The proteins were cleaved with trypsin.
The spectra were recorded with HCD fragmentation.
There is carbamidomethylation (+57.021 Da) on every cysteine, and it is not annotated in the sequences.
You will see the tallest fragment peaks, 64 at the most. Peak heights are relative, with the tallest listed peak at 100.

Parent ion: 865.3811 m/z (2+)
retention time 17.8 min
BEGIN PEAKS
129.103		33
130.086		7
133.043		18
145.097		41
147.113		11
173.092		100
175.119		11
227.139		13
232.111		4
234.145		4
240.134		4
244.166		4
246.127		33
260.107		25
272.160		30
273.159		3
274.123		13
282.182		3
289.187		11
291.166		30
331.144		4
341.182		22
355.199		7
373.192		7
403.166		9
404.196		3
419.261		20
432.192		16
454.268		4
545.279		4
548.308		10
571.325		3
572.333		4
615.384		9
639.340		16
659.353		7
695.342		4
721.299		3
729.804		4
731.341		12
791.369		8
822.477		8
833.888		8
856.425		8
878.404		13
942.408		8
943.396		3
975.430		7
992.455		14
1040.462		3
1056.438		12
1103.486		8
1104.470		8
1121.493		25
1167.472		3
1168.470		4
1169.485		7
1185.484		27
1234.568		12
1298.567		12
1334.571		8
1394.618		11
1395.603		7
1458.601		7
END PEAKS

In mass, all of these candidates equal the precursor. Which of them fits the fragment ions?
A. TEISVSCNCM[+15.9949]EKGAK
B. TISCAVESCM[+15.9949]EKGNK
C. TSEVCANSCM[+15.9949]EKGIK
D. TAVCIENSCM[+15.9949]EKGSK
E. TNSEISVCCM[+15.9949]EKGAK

Answer: D
The number of matched b and y ions is 1 for A, 1 for B, 1 for C, 16 for D and 3 for E.

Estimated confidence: 0.99
Explained peaks:
173.092  b2
145.097  a2
129.103  y1-H2O
246.127  int. CI-CO
291.166  y3
272.160  b3
1185.484  y10
260.107  int. VC
1121.493  y10-CH4SO
419.261  y4
133.043  imm C(cam)
432.192  b4
274.123  int. CI
878.404  y8-CH4SO
1234.568  y11-CH4SO
1298.567  y11
1056.438  y9
147.113  y1
548.308  y5
403.166  int. CIE
942.408  y8
791.369  y7-CH4SO
1458.601  y12
130.086  y1-NH3
373.192  int. VCI
244.166  a3
1168.470  y10-NH3
729.804  y12^2+
331.144  int. AVC
545.279  b5
232.111  int. VC-CO
234.145  y2
695.342  y6
273.159  y3-H2O
404.196  a4
721.299  y12-NH3^2+
1167.472  y10-H2O